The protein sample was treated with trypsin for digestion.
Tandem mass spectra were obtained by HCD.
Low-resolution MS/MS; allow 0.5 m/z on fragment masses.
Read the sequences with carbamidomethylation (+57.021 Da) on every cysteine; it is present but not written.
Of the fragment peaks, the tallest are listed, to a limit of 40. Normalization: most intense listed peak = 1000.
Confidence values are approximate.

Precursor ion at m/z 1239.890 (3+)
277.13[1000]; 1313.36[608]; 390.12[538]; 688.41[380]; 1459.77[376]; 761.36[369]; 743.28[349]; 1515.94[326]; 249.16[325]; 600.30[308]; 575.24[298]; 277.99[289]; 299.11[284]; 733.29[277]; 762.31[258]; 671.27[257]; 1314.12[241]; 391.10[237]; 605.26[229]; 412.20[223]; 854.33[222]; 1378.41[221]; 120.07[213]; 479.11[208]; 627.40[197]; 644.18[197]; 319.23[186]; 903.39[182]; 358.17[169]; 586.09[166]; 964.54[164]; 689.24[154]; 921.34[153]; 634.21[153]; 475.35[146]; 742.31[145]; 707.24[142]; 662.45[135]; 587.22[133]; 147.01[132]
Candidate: FEIINAIYEPTEEECEW[Trp->Kynurenin]KPDEEDEISEELK
Chance of being right: 30%
Competing matches: another sequence or form, probability 70%
Measured neutral mass: 3716.648 Da
Peaks accounted for: 120.07 = F immonium; 147.01 = y1; 249.16 = a2; 277.13 = b2; 390.12 = b3; 475.35 = a4; 600.30 = b5-NH3; 605.26 = y5; 627.40 = y15^3; 671.27 = b6-NH3; 688.41 = b6; 689.24 = b6 M+1; 964.54 = b8; 1313.36 = y21^2; 1378.41 = b22^2; 1515.94 = y24^2